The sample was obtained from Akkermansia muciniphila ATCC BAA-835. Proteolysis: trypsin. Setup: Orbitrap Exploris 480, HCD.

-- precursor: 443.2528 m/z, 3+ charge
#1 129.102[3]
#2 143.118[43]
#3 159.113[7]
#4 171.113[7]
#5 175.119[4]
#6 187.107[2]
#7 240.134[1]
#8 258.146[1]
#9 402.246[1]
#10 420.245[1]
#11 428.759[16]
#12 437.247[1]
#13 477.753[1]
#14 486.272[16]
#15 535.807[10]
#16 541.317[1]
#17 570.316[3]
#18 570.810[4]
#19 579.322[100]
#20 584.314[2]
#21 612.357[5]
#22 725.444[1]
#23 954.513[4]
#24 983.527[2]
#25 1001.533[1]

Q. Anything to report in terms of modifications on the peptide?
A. None.

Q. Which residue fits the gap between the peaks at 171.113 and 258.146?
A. The separation is 87.033, consistent with serine (S) at residue mass 87.032.

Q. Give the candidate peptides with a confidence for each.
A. GISVDNIARLNR (confidence 99%)

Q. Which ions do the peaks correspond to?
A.
143.12 a2
159.11 internal-SV-CO
171.11 b2
175.12 y1
187.11 internal-SV
240.13 b3-H2O
258.15 b3
402.25 y3
420.25 y7-NH3++
428.76 y7++
437.25 p-H2O+++
486.27 y8++
535.81 y9++
541.32 y4-NH3
570.32 y10-H2O++
570.81 y10-NH3++
579.32 y10++
612.36 y5-NH3
725.44 y6-NH3
954.51 y8-NH3